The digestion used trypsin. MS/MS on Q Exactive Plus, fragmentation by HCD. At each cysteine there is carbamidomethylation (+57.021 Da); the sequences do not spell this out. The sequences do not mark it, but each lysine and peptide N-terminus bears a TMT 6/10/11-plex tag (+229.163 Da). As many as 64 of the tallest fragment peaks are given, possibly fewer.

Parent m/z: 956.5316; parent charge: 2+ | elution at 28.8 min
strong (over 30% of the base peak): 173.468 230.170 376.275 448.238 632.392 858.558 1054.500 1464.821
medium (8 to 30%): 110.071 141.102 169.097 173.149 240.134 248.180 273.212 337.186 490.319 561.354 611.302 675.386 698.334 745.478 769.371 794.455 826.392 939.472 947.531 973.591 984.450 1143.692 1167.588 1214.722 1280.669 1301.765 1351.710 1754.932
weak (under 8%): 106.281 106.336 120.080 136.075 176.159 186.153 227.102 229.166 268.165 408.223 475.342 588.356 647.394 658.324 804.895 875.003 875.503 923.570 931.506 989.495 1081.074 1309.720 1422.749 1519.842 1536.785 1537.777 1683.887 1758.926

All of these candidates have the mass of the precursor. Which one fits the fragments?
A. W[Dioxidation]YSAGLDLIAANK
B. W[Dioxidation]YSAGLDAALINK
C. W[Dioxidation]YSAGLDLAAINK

A, peptide W[Dioxidation]YSAGLDLIAANK. Matching b and y ions: 23 for A, 17 for B and 19 for C.

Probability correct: 0.90
Ion assignments:
y1: 376.275
y2: 490.319
y3: 561.354
y4: 632.392
y5: 745.478
y6: 858.558
y7: 973.591
y9: 1143.692
y10: 1214.722
y11: 1301.765
y12: 1464.821
b1: 448.238
b2: 611.302
b3: 698.334
b4: 769.371
b5: 826.392
b6: 939.472
b7: 1054.500
b8: 1167.588
b9: 1280.669
b10: 1351.710
b11: 1422.749
b12: 1536.785
p-H2O²⁺: 947.531
imm Y: 136.075
tag ion: 230.170
b12 M+1: 1537.777